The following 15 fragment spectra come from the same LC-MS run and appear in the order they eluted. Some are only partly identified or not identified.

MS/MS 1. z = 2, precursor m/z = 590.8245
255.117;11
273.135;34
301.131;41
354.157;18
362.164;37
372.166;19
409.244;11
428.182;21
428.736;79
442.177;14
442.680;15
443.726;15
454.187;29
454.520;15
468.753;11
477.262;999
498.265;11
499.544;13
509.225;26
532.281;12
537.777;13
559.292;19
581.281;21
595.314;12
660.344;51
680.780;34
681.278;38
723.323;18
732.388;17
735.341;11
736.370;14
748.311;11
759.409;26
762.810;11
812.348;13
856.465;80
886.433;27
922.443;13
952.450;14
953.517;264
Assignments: 428.74 (y9++); 468.75 (y10-NH3++); 477.26 (y10++); 532.28 (y11-H2O++); 559.29 (y6); 660.34 (y7); 759.41 (y8); 856.47 (y9); 953.52 (y10)
Best hit: VQPPVTGGAAQR
Posterior probability: 90%
Modified residues: none
Elemental formula: C50H85N17O16
Theoretical neutral mass: 1179.6360 Da
Matched intensity: 72%
Source protein: DUF676 domain-containing protein (MXAN_3283, Q1D791)
Observed mass: 1179.634 Da
Order not fixed by the main ion series: V1-Q2, G7-R12

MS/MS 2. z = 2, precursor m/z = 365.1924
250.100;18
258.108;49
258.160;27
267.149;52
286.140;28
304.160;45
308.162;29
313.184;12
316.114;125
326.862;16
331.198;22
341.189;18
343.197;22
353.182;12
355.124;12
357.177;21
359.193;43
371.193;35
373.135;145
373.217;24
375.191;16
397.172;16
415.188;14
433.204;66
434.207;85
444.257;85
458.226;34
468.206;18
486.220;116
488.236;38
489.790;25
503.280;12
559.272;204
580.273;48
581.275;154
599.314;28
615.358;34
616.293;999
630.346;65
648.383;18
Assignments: 258.11 (internal-GAE); 316.11 (internal-AED); 343.20 (a4); 353.18 (b4-H2O); 359.19 (y3); 371.19 (b4); 373.14 (internal-GAED); 458.23 (a5); 468.21 (b5-H2O); 486.22 (b5); 488.24 (y4); 559.27 (y5); 616.29 (y6)
Best hit: LGAEDPK
Posterior probability: 98%
Modified residues: none
Elemental formula: C31H52N8O12
Theoretical neutral mass: 728.3705 Da
Matched intensity: 65%
Source protein: Propionyl-CoA carboxylase, alpha subunit (pccA, Q1DDA2)
Observed mass: 728.370 Da
Order not fixed by the main ion series: P6-K7

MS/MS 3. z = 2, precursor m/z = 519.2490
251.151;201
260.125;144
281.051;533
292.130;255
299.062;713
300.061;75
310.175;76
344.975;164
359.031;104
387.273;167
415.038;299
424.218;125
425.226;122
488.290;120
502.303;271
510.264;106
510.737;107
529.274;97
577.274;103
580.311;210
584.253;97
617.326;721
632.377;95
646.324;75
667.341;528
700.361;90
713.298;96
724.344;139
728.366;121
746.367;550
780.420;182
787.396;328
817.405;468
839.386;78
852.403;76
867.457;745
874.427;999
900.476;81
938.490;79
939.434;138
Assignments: 292.13 (b3); 387.27 (y3); 502.30 (y4); 510.74 (precursor-NH3++); 617.33 (y5); 728.37 (y6-H2O); 746.37 (y6); 817.41 (y7); 874.43 (y8)
Best hit: YGAEN[Deamidated]DLVR
Posterior probability: 99%
Modified residues: deamidation on N5
Elemental formula: C44H68N12O17
Theoretical neutral mass: 1036.4825 Da
Matched intensity: 38%
Source protein: HTH-type transcriptional regulator (MXAN_3679, Q1D657)
Observed mass: 1036.483 Da
Order not fixed by the main ion series: L7-R9

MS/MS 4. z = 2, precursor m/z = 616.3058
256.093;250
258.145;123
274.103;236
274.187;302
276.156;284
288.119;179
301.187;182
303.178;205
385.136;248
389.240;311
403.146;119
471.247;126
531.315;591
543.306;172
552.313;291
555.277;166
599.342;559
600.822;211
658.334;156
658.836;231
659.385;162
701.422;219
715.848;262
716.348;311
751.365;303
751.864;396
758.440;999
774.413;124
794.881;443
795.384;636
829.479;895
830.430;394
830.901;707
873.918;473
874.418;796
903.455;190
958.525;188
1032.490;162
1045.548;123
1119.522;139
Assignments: 256.09 (b3-H2O); 274.10 (b3); 288.12 (internal-ASE); 385.14 (b4-H2O); 403.15 (b4); 471.25 (y10-NH3++); 531.32 (y5); 701.42 (y7); 758.44 (y8); 829.48 (y9); 958.53 (y10); 1045.55 (y11)
Best hit: DASEAGGLPSTVK
Posterior probability: 90%
Modified residues: none
Elemental formula: C51H86N14O21
Theoretical neutral mass: 1230.6092 Da
Matched intensity: 32%
Source protein: Polyketide synthase type I (MXAN_4526, Q1D3S9)
Observed mass: 1230.597 Da
Order not fixed by the main ion series: D1-A2, G7-L8, P9-K13

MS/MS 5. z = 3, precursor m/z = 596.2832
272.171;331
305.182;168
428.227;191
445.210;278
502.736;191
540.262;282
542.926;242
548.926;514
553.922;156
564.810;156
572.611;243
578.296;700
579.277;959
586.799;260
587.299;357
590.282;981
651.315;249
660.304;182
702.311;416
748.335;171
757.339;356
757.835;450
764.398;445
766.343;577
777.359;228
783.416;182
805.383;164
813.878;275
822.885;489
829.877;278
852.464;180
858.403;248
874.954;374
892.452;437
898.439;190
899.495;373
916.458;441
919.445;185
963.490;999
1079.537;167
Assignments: none made
Best hit: no reliable match
Observed mass: 1785.828 Da

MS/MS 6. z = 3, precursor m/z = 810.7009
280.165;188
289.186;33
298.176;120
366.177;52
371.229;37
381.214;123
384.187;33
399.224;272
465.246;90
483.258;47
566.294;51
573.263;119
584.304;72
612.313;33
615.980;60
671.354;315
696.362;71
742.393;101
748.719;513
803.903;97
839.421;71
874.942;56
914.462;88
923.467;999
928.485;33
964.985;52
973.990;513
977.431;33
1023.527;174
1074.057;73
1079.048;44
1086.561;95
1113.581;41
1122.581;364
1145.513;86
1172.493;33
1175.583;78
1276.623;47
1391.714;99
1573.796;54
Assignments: 573.26 (y12++); 977.43 (y10); 1145.51 (y12); 1172.49 (b11)
Best hit: LTDEPATGEEELPAGAQEGDGSTR
Posterior probability: 35%
Observed mass: 2429.081 Da

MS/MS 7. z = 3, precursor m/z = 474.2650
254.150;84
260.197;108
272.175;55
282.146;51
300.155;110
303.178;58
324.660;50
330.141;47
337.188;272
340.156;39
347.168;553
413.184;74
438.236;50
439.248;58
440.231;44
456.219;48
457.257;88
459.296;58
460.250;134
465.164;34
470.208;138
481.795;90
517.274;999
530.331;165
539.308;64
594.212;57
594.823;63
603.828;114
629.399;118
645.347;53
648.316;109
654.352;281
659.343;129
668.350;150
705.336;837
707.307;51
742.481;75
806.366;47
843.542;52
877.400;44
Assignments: 260.20 (y2); 340.16 (b6++); 459.30 (y4); 481.80 (y9++); 517.27 (b10++); 530.33 (y5); 539.31 (y10++); 594.82 (y11-H2O++); 603.83 (y11++); 629.40 (y6); 645.35 (y12-H2O++); 654.35 (y12++); 742.48 (y7)
Best hit: LTEDHT[Dehydrated]LVAAQLK
Posterior probability: 70%
Other candidates: LTED[Dehydrated]HTLVAAQLK (15%)
Source protein: Protein phosphatase/cyclic nucleotide-binding domain protein (MXAN_4398, Q1D452)
Observed mass: 1419.773 Da

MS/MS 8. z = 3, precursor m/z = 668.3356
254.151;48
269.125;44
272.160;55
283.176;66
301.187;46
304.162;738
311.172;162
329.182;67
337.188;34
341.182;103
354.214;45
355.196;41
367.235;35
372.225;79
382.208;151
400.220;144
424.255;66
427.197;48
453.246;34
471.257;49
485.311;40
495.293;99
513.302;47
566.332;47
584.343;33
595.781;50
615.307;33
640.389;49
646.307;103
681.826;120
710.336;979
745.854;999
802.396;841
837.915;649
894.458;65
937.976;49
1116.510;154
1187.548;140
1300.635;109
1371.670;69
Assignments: 254.15 (internal-ASL-H2O); 272.16 (internal-ASL); 301.19 (a4); 304.16 (y2); 311.17 (b4-H2O); 329.18 (b4); 372.23 (a5); 382.21 (b5-H2O); 400.22 (b5); 485.31 (a6); 495.29 (b6-H2O); 513.30 (b6); 566.33 (b7-H2O); 584.34 (b7); 595.78 (y10++); 615.31 (y5); 646.31 (y11++); 681.83 (y12++); 710.34 (y13++); 745.85 (y14++); 802.40 (y15++); 837.92 (y16++); 894.46 (y17++); 937.98 (y18++); 1371.67 (b15-NH3)
Best hit: GASLALAGATAC[Carbamidomethyl]STRPVDER
Posterior probability: 99%
Modified residues: carbamidomethylation on C12
Elemental formula: C81H139N27O30S
Theoretical neutral mass: 2001.9902 Da
Matched intensity: 85%
Source protein: Molybdopterin oxidoreductase, iron-sulfur binding subunit (MXAN_6079, Q1CZF9)
Observed mass: 2001.985 Da
Order not fixed by the main ion series: G1-A2, A11-R15, P16-D18, E19-R20

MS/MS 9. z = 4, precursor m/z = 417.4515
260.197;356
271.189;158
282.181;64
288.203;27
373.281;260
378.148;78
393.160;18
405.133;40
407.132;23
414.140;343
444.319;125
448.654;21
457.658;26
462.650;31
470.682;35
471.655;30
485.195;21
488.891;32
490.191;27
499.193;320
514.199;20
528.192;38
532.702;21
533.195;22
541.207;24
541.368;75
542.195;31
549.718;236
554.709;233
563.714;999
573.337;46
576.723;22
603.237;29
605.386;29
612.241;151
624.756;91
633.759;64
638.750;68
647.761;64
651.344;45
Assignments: 260.20 (y2); 271.19 (y5++); 282.18 (internal-PAI); 373.28 (y3); 444.32 (y4); 541.37 (y5)
Best hit: ALEGDTSDIGEPAILK, carrying a calcium ion in place of two protons (+37.947 Da) at an undetermined site
Posterior probability: 40%
Observed mass: 1665.777 Da

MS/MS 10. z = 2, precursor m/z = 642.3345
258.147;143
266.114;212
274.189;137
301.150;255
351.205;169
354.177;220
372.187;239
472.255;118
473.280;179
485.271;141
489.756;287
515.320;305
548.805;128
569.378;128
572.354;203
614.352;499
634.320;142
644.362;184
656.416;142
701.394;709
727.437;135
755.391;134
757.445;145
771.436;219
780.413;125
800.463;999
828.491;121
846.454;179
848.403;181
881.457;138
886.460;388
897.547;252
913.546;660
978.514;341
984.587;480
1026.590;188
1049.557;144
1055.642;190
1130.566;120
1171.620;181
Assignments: 266.11 (b3-H2O); 548.81 (y10++); 569.38 (y5); 656.42 (y6); 771.44 (y7); 886.46 (y8)
Best hit: EGPLDDSPLALR selected as M+1
Posterior probability: 90%
Modified residues: none
Elemental formula: C55H91N15O20
Theoretical neutral mass: 1281.6565 Da
Matched intensity: 12%
Source protein: TldD/PmbA family protein (MXAN_2690, Q1D8W6)
Observed mass: 1282.654 Da (M+1 peak)
Order not fixed by the main ion series: E1-G2, P3-L4, P8-R12

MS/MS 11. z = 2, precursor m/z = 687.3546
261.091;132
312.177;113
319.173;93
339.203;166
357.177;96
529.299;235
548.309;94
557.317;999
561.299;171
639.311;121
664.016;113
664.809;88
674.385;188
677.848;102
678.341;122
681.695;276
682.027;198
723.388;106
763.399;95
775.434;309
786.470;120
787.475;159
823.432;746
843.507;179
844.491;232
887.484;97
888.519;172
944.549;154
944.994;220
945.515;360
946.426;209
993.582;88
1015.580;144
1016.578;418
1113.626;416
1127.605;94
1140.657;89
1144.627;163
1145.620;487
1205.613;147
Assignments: 261.09 (b2); 319.17 (y3); 339.20 (internal-PGAL); 548.31 (y11-H2O++); 557.32 (y11++); 561.30 (y5); 674.39 (y6); 775.43 (y7); 888.52 (y8); 1016.58 (y10); 1113.63 (y11)
Best hit: MEPGALTLIESGR
Posterior probability: 90%
Modified residues: none
Elemental formula: C58H100N16O20S
Theoretical neutral mass: 1372.7021 Da
Matched intensity: 37%
Source protein: ATP synthase epsilon chain (atpC, Q1CX38)
Observed mass: 1372.695 Da
Order not fixed by the main ion series: M1-E2, G4-A5, I9-E10, S11-R13

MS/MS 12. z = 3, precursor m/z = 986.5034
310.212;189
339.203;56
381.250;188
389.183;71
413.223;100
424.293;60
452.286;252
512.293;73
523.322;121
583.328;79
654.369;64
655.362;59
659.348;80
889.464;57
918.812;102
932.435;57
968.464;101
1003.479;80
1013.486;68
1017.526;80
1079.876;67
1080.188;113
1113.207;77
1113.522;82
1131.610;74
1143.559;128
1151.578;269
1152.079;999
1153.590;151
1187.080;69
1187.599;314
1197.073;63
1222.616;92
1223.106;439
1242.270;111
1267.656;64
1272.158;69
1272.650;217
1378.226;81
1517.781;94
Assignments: 310.21 (internal-PLV); 339.20 (internal-VAAP); 381.25 (internal-PLVA); 413.22 (b4); 452.29 (internal-PLVAA); 512.29 (b5); 583.33 (b6); 654.37 (b7); 659.35 (y6); 889.46 (y8); 918.81 (y25+++); 1003.48 (y17++); 1017.53 (y9); 1143.56 (y20-NH3++); 1152.08 (y20++); 1187.60 (y21++); 1223.11 (y22++); 1267.66 (y11); 1272.65 (y23++)
Best hit: AMPLVAAPVTAYFNN[Deamidated]QHIQMVGEQAVR selected as M+1
Posterior probability: 40%
Other candidates: AMPLVAAPVTAYFN[Deamidated]NQHIQMVGEQAVR selected as M+1 (35%); AMPLVAAPVTAYFNNQ[Deamidated]HIQMVGEQAVR selected as M+1 (10%)
Source protein: EcsC family protein (MXAN_6832, Q1CXC4)
Observed mass: 2956.488 Da (M+1 peak)

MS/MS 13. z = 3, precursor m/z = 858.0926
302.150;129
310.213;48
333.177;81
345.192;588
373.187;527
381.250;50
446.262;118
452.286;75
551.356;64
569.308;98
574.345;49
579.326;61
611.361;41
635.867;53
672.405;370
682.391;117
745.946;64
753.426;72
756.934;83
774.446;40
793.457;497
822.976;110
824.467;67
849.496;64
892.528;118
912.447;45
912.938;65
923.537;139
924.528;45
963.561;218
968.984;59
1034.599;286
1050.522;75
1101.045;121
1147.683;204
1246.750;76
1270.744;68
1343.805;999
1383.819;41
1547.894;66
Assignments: 912.45 (y16++); 968.98 (y17++); 1050.52 (y18++); 1101.05 (y19++)
Best hit: GAEITYIDELTSDRLGEVFETGR selected as M+1
Posterior probability: 60%
Observed mass: 2571.256 Da (M+1 peak)

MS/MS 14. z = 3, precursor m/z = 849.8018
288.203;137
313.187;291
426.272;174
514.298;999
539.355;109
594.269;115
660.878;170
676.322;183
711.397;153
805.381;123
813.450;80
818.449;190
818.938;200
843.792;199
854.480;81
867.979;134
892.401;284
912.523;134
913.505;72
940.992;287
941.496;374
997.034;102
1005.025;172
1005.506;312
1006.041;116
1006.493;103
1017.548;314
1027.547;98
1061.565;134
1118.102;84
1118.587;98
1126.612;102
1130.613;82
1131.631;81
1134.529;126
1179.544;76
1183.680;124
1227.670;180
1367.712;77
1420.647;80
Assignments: none made
Best hit: none found
Observed mass: 2546.384 Da

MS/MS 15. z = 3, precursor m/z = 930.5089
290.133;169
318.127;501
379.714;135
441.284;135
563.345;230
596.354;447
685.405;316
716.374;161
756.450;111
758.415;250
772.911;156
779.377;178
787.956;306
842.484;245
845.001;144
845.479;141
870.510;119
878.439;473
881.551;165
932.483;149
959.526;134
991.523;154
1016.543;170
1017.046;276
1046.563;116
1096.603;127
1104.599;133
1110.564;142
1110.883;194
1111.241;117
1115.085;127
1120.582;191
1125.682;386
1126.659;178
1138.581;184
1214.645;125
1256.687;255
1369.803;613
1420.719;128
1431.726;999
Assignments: 441.28 (y8++); 563.35 (y10++); 685.41 (y12++); 1125.68 (y10); 1369.80 (y12)
Best hit: SFKDAASALAAADSLPFPFPVVVKPSR selected as M+1
Posterior probability: 60%
Observed mass: 2788.505 Da (M+1 peak)

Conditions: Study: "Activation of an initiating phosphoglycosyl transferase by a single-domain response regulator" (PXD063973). organism=Myxococcus xanthus DK 1622. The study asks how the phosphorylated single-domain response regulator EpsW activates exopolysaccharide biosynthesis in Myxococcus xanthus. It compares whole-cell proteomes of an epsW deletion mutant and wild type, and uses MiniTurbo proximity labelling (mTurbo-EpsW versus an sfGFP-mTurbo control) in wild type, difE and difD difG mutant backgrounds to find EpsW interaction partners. The sample: strain: DK1622 background; material: cells. The proteins were cleaved with trypsin. The mass spectrometer used was Orbitrap Exploris 480, with HCD as the fragmentation method.